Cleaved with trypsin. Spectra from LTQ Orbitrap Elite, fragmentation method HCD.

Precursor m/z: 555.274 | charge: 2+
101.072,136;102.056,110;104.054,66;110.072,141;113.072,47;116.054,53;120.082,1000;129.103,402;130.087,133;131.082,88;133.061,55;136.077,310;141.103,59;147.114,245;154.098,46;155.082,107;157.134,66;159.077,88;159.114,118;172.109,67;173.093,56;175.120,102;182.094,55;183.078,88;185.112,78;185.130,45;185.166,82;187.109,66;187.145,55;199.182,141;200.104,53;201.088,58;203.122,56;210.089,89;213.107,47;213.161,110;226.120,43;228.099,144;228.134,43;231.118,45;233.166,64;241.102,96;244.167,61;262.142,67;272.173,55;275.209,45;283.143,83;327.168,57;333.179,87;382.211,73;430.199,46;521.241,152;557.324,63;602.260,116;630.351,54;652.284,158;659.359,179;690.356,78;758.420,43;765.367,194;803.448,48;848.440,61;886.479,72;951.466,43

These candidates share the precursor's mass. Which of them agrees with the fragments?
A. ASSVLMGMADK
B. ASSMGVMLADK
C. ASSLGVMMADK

It is A, ASSVLMGMADK.

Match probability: 99%
Ions assigned: 129.10 y1-H2O; 147.11 y1; 765.37 y7; 652.28 y6; 521.24 y5; 228.10 b3-H2O; 130.09 y1-NH3; 131.08 a2; 159.08 b2; 333.18 y3; 262.14 y2; 104.05 immonium M; 327.17 b4-H2O; 951.47 y9